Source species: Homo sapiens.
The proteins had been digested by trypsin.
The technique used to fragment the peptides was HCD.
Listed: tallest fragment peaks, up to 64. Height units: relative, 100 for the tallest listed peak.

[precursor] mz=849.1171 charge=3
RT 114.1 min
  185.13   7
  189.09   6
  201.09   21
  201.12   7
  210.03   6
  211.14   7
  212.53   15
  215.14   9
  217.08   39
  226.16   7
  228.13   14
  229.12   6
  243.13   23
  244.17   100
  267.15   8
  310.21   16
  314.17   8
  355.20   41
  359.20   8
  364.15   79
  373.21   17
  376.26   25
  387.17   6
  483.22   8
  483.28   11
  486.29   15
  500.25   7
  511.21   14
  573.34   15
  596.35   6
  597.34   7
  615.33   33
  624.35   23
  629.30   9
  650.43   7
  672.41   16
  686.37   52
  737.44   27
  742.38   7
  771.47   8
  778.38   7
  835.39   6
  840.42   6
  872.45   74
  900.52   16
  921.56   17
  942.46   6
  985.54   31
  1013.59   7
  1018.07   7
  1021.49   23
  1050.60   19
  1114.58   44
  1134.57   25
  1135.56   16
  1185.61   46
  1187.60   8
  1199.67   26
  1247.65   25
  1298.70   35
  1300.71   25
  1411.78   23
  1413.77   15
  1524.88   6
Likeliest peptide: TDFFPGLGWLLLAELWAELEPK
Probability: 0.99
Mods: none; Calculated mass: 2544.3304 Da; Precursor mass error: -0.4 ppm; Bonds covered: 17 of 21; From protein: Alpha-1,3-mannosyl-glycoprotein 2-beta-N-acetylglucosaminyltransferase (MGAT1, P26572); Order not fixed by the main ion series: T1-D2, P5-L7, P21-K22
Peak identities:
- 244.17: y2
- 373.21: y3
- 486.29: y4
- 615.33: y5
- 686.37: y6
- 872.45: y7
- 985.54: y8
- 1114.58: y9
- 1185.61: y10
- 1298.70: y11
- 1411.78: y12
- 1524.88: y13
- 1018.07: y18²⁺
- 217.08: b2
- 364.15: b3
- 511.21: b4
- 778.38: b7
- 835.39: b8
- 1021.49: b9
- 1134.57: b10
- 1247.65: b11
- 226.16: y2-H2O
- 355.20: y3-H2O
- 1413.77: b13-H2O
- 189.09: a2
- 185.13: internal-LA
- 201.09: internal-AE
- 215.14: internal-EL-CO
- 228.13: internal-GLG
- 243.13: internal-EL
- 314.17: internal-LAE
- 387.17: internal-WAE
- 500.25: internal-AELW
- 624.35: internal-PGLGWL